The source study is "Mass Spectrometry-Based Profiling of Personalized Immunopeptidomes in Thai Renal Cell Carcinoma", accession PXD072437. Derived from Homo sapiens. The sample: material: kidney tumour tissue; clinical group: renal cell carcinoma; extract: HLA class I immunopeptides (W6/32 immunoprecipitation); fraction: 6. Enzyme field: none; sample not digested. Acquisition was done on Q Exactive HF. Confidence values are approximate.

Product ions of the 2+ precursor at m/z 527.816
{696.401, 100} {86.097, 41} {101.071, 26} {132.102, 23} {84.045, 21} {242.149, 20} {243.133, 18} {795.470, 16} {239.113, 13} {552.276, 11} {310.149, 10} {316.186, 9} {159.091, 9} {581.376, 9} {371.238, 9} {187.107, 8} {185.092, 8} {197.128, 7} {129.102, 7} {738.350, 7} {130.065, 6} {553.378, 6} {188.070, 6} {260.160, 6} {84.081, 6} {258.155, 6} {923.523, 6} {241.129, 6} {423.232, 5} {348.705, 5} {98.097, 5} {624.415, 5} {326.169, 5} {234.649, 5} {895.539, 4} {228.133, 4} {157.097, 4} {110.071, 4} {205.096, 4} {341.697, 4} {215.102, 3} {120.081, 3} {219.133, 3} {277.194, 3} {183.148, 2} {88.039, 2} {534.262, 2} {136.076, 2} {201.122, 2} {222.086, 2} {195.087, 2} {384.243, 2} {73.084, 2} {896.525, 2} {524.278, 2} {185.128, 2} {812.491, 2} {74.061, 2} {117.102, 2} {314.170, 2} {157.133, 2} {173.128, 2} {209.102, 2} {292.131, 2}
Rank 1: TRLPIDVQL
Conf.: firm
Alternatives: -
Chemical formula: C47H83N13O14 | Explained intensity: 66% | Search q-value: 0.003 | Protein: F-box only protein 4 (FBXO4, Q9UKT5) | Position in protein: 60-68 | Species: Homo sapiens | Order not shown by the fragments: T1-R2
Assignments: 74.061 (a1); 84.045 (imm(Q-17)); 86.097 (imm(L/I)); 88.039 (imm(D)); 101.071 (imm(Q)); 132.102 (y1); 187.107 (internal DV-28); 215.102 (internal DV); 228.133 (internal VQ); 234.649 (b4(2+)); 241.129 (b2-17); 242.149 (y2-18); 243.133 (y2-17); 258.155 (b2); 260.160 (y2); 326.169 (internal PID); 348.705 (b6(2+)); 371.238 (b3); 553.378 (a5); 581.376 (b5); 696.401 (b6); 795.470 (b7); 895.539 (a8); 923.523 (b8)